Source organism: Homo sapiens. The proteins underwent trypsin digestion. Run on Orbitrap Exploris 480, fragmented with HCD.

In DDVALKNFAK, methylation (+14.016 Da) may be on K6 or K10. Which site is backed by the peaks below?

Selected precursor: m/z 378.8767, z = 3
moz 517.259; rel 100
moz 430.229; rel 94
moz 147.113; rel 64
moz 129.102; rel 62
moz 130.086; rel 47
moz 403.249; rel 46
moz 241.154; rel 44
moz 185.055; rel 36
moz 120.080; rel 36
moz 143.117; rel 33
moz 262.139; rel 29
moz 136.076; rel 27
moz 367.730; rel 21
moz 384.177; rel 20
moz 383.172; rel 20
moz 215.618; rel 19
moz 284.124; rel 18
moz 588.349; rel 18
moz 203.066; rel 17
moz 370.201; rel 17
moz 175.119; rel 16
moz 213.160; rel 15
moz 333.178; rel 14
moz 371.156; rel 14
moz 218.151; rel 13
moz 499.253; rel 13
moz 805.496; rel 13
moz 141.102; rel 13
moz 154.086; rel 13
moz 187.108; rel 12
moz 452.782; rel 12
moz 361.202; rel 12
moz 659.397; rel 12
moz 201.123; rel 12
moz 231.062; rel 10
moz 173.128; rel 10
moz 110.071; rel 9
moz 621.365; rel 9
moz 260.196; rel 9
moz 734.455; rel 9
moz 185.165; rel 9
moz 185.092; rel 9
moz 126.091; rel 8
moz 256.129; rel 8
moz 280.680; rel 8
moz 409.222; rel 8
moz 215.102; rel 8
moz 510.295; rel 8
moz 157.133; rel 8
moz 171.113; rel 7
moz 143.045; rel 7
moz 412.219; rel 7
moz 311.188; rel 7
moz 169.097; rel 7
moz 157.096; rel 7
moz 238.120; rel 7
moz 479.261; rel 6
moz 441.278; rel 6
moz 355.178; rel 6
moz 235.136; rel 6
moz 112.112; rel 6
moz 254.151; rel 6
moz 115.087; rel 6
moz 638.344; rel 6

y1 at 147.113, y2 at 218.151 and y4 at 479.261 can be explained by K6 but not by K10. The site of modification is K6; the peptide is DDVALK[Methyl]NFAK.

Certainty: probable, 90%
Labelled peaks:
mz,ion
147.11,y1
129.10,y1-H2O
130.09,y1-NH3
403.25,y7++
120.08,immonium F
367.73,y6++
203.07,a2
218.15,y2
805.50,y7
452.78,y8++
201.12,y2-NH3
231.06,b2
621.37,y5
734.46,y6
510.30,y9++
311.19,y5++
479.26,y4
441.28,int. ALK[Methyl]N
638.34,b6-H2O